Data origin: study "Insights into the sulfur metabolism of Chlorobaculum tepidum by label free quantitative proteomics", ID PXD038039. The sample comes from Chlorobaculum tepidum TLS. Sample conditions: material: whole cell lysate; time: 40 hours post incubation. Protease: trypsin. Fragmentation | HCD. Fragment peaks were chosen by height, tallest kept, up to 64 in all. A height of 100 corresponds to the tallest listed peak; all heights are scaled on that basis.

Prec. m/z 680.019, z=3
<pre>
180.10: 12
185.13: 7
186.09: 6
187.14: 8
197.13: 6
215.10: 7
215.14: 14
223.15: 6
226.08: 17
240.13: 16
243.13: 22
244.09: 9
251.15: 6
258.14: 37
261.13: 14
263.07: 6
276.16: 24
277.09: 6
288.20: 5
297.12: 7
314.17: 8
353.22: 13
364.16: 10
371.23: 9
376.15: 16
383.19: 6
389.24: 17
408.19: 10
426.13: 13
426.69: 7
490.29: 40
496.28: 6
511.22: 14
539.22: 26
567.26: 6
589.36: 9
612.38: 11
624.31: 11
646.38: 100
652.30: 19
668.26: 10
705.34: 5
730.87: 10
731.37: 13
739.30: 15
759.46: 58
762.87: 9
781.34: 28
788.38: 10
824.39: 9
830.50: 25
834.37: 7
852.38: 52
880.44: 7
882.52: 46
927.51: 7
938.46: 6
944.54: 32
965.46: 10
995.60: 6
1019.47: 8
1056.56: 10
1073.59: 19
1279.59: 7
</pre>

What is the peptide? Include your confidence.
{"LM[Oxidation]DYIEALENALGVTIEK": "very high"}

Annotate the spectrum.
185.13 (int(AL)), 186.09 (int(NA)), 187.14 (int(TI-CO)), 197.13 (b2-CH4SO), 215.14 (int(TI)), 226.08 (int(EN-H2O)), 243.13 (int(IE)), 244.09 (int(EN)), 258.14 (y2-H2O), 261.13 (b2), 263.07 (int(M[Oxidation]D)), 276.16 (y2), 314.17 (int(IEA)), 371.23 (y3-H2O), 376.15 (b3), 389.24 (y3), 426.13 (int(M[Oxidation]DY)), 490.29 (y4), 511.22 (a4), 539.22 (b4), 589.36 (y5), 624.31 (a5), 646.38 (y6), 652.30 (b5), 759.46 (y7), 781.34 (b6), 788.38 (b7-CH4SO), 824.39 (a7), 830.50 (y8), 834.37 (b7-H2O), 852.38 (b7), 927.51 (y9-NH3), 944.54 (y9), 965.46 (b8), 1056.56 (y10-NH3), 1073.59 (y10), 1279.59 (b11)